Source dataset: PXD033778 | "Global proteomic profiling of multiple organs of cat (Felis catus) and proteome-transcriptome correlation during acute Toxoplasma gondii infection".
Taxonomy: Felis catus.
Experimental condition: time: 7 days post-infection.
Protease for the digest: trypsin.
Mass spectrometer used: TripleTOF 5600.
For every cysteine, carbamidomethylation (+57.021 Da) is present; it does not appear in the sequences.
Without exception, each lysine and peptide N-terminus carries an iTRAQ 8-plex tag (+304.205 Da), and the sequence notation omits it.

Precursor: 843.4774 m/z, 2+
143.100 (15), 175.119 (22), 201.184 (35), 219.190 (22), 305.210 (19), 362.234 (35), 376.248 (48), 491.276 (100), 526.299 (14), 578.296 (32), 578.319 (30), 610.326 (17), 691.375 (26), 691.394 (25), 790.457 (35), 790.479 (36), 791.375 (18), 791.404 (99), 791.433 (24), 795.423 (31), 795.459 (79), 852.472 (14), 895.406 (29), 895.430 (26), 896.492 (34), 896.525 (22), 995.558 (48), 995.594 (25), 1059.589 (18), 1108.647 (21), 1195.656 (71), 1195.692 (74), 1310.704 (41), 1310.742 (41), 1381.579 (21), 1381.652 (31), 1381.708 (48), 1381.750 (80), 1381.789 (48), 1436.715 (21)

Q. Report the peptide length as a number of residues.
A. Residue count: 13.

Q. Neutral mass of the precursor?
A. In daltons, 1684.940, from (m/z − 1.00728) × 2.

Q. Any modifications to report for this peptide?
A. The answer is no.

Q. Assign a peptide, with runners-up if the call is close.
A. ADSIVTPAPQQVR (confident, 99%)

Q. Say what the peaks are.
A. b2 = 491.28 | y7 = 795.46 | y11 = 1195.69 | y9 = 995.56 | b1 = 376.25 | y12 = 1310.70 | b5 = 790.46 | y8 = 896.49 | b3 = 578.32 | b4 = 691.39 | y1 = 175.12 | y10 = 1108.65 | cleaved tag = 305.21 | b8 = 1059.59 | y5-NH3 = 610.33

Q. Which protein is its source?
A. Mitochondrial fission factor (MFF, A0ABI7ZZD6), residues 170 to 182.

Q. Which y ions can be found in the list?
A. y1, y7, y8, y9, y10, y11 and y12.

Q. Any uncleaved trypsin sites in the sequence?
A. No missed cleavages.